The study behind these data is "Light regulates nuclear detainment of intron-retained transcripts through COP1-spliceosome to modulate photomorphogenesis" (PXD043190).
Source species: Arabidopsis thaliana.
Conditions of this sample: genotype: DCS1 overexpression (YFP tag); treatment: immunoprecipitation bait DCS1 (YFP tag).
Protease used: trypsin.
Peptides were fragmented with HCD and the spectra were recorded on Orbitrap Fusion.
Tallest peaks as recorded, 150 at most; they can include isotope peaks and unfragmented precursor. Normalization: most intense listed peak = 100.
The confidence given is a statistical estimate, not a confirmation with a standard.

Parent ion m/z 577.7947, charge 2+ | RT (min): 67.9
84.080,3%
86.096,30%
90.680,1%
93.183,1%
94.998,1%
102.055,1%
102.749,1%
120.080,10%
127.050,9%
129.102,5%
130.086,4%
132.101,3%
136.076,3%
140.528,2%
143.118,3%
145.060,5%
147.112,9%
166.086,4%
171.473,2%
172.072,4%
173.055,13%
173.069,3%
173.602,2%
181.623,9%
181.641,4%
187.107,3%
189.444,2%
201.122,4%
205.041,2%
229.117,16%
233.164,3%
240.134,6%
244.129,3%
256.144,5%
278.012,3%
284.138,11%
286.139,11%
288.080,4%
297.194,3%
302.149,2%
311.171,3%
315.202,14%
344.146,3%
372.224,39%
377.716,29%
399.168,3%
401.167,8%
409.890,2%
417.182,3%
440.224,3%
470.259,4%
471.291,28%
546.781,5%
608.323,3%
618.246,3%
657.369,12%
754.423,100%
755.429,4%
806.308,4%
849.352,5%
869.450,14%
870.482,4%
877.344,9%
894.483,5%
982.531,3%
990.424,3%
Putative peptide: GDLDPWVGPAK (99%)
Modified residues: none | Chemical formula: C53H79N13O16 | Theoretical neutral mass: 1153.5768 Da | Precursor mass error: -1.7 ppm | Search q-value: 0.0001 | Order taken from the database: G1-D2, P9-A10
Peak identities: 147.112 = y1, 315.202 = y3, 372.224 = y4, 471.291 = y5, 657.369 = y6, 754.423 = y7, 377.716 = y7^2, 869.450 = y8, 982.531 = y9, 173.055 = b2, 286.139 = b3, 401.167 = b4, 129.102 = y1-18, 130.086 = y1-17, 201.122 = y2-17, 145.060 = a2, 229.117 = DL internal, 256.144 = PW-28 internal, 284.138 = PW internal, 344.146 = DLD internal, 399.168 = DPW internal, 84.080 = imm(K-17), 86.096 = imm(L/I), 755.429 = y7+i